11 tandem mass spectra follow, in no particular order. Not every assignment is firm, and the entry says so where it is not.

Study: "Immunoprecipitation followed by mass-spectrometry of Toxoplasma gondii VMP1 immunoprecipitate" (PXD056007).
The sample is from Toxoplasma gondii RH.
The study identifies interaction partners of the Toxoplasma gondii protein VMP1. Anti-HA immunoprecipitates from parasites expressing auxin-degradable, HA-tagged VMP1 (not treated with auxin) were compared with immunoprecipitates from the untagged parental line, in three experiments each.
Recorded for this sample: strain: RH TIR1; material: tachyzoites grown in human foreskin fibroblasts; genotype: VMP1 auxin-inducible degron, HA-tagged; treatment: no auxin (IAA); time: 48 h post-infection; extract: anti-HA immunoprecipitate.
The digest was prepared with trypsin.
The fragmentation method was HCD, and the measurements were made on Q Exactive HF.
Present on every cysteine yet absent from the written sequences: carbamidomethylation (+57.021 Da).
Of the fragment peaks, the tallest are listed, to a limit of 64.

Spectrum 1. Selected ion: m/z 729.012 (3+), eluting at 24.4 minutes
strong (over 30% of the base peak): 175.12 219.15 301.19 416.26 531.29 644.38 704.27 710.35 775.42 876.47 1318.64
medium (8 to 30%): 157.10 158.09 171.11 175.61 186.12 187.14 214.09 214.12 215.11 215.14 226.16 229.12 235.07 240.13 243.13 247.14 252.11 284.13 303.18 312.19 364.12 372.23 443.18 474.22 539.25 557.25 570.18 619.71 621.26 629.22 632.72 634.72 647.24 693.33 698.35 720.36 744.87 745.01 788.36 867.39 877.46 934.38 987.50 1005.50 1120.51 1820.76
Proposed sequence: VFM(+15.99)SEKEPTDETMLDLQR
Chance of being right: 99%
PTMs: oxidation on M3; Molecular formula: C92H149N23O34S2; Intensity explained: 54%; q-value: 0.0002; Source protein: Serine/threonine-protein kinase ROP18 (ROP18, Q2PAY2); Taxon: Toxoplasma gondii
Fragment ions: y1-NH3 = 158.09 | y1 = 175.12 | a2 = 219.15 | int LD = 229.12 | int M(+15.99)S = 235.07 | b2 = 247.14 | y2 = 303.18 | int M(+15.99)SE = 364.12 | y3 = 416.26 | b8-NH3 2+ = 474.22 | y4 = 531.29 | y5 = 644.38 | y6 = 775.42 | b7 = 867.39 | y7 = 876.47 | y8-H2O = 987.50 | y8 = 1005.50 | y9 = 1120.51 | y11 = 1318.64

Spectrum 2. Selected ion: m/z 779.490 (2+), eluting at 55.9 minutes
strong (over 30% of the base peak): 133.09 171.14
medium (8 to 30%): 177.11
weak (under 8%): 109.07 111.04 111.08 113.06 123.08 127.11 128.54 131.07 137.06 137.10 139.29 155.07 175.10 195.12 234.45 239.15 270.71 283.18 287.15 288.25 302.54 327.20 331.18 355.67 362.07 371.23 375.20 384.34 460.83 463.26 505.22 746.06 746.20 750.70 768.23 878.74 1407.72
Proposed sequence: not identified

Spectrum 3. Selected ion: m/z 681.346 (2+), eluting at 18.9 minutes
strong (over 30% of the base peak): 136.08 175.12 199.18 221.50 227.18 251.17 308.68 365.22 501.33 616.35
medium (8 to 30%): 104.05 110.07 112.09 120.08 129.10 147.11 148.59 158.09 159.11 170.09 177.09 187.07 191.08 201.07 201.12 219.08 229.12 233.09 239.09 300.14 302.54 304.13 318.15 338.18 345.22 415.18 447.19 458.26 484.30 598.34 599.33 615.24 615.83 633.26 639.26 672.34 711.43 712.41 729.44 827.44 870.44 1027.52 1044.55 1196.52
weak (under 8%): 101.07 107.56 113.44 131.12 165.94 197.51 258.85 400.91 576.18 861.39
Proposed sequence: no peptide assigned

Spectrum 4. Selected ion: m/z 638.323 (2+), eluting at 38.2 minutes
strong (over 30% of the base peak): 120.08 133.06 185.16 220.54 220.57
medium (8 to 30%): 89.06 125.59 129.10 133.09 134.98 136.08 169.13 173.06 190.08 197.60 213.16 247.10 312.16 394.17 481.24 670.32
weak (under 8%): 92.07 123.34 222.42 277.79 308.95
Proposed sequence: VIPVDGGMLFGGN
Chance of being right: 90%
PTMs: none; Molecular formula: C57H90N14O17S; Intensity explained: 43%; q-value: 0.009; Source protein: 3-oxoacyl-[acyl-carrier-protein] reductase (BN1205_006670, B6KU18); Taxon: Toxoplasma gondii
Fragment ions: imm F = 120.08 | y1 = 133.06 | y2-NH3 = 173.06 | a2 = 185.16 | y2 = 190.08 | b2 = 213.16 | y3 = 247.10 | int PVD = 312.16 | y4 = 394.17

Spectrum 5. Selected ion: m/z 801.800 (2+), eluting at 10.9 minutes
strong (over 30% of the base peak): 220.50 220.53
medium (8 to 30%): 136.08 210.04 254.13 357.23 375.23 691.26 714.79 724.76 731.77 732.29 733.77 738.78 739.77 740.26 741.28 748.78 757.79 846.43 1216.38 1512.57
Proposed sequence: unassigned

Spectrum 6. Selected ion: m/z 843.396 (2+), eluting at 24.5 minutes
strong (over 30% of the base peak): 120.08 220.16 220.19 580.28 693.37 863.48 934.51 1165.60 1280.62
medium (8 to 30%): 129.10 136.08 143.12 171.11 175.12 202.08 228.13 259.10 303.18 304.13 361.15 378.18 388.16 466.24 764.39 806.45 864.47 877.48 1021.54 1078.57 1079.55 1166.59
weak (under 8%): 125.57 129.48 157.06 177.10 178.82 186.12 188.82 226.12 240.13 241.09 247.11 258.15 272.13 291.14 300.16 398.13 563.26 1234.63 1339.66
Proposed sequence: unidentified

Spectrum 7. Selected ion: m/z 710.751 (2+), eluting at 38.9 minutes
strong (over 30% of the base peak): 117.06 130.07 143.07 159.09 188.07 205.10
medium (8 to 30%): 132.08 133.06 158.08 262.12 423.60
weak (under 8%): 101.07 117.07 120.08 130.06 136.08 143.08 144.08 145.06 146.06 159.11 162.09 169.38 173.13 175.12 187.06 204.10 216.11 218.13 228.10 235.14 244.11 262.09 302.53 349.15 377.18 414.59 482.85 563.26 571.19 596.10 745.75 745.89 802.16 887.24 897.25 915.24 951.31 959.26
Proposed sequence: no reliable match

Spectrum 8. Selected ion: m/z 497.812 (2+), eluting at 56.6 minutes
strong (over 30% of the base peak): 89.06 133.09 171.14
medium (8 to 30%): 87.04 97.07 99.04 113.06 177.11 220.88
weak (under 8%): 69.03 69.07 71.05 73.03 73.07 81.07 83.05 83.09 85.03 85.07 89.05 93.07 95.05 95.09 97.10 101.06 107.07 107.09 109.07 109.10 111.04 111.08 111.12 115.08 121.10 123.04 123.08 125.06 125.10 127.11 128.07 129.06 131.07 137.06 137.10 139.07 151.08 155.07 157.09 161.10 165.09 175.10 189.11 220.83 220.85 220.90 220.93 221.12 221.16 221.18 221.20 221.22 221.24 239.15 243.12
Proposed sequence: no reliable match

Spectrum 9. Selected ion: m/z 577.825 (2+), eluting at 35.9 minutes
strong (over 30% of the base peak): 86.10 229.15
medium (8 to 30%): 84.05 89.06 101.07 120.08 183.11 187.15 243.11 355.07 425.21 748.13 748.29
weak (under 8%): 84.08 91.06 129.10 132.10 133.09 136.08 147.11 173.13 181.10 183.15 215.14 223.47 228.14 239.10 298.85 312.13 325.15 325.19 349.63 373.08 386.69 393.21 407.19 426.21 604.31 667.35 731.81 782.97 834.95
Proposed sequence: no reliable match

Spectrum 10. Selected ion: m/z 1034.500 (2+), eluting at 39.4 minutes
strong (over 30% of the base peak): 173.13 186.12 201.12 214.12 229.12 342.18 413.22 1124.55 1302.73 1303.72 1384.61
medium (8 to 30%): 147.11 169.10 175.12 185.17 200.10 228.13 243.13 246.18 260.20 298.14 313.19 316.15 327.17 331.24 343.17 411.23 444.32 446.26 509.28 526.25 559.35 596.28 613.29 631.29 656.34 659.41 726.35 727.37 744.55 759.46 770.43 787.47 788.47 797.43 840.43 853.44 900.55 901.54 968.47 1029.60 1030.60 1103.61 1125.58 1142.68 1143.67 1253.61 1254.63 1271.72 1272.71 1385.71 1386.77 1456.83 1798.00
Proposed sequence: VEVENLMEGVDFSETLTR
Chance of being right: 75%
Runners-up: none of these, probability 25%
Fragment ions: y1 = 175.12 | a2 = 201.12 | b2 = 229.12 | y7 = 853.44 | y8 = 968.47 | y10 = 1124.55 | y11 = 1253.61

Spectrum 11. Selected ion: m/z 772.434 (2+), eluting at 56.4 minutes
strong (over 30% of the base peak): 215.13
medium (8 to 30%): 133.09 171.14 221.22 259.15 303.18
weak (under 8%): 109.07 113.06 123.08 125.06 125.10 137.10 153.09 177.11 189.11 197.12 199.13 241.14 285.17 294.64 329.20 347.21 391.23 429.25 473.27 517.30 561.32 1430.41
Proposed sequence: not identified